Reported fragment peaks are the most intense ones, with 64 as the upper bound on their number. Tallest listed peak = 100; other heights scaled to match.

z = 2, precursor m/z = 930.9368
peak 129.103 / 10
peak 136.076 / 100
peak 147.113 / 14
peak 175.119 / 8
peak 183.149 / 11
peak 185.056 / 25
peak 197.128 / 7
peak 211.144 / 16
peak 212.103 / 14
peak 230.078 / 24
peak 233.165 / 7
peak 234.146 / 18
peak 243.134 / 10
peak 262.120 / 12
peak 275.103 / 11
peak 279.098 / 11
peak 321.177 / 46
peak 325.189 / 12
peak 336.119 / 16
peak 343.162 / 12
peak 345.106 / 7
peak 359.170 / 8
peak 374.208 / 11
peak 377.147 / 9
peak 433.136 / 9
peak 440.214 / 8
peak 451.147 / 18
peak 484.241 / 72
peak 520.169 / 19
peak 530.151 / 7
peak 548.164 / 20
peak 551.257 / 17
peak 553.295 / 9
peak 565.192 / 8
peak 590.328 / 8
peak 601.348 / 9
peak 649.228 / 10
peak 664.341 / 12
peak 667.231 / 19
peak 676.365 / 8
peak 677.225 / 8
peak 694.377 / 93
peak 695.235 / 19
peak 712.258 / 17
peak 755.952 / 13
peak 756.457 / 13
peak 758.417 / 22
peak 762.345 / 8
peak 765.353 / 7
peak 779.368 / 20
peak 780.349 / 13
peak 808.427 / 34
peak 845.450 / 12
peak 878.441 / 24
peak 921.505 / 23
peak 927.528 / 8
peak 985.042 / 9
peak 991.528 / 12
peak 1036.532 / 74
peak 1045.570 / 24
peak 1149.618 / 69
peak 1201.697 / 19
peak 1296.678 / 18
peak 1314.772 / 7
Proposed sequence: DGYDNFIDLNPIYSSK
Confidence: 0.99
PTMs: none
Calculated mass: 1859.8578 Da
Matched intensity: 67%
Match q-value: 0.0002
Protein match: NTR domain-containing protein (DPMN_172131, A0A9D4E2J1)
Position in protein: 1143-1158
Species: Dreissena polymorpha
Observed mass: 1859.859 Da
Order not fixed by the main ion series: D1-Y3, P11-I12
Matched peaks: [(129.103, "y1-H2O"), (136.076, "imm. Y"), (147.113, "y1"), (183.149, "internal PI-CO"), (211.144, "internal PI"), (212.103, "internal NP"), (230.078, "internal DN"), (234.146, "y2"), (262.120, "internal NF"), (279.098, "internal YD"), (321.177, "y3"), (325.189, "internal LNP"), (336.119, "b3"), (343.162, "internal DLN"), (374.208, "internal PIY"), (377.147, "internal DNF"), (433.136, "b4-H2O"), (440.214, "internal DLNP"), (451.147, "b4"), (484.241, "y4"), (548.164, "b5-NH3"), (565.192, "b5"), (676.365, "y6-H2O"), (694.377, "y6"), (695.235, "b6-NH3"), (712.258, "b6"), (808.427, "y7"), (921.505, "y8"), (1036.532, "y9"), (1149.618, "y10"), (1296.678, "y11")]

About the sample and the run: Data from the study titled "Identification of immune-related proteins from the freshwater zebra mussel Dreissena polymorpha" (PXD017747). The sample analysed here came from Dreissena polymorpha. Digest: trypsin. Instrument for these spectra: Q Exactive HF.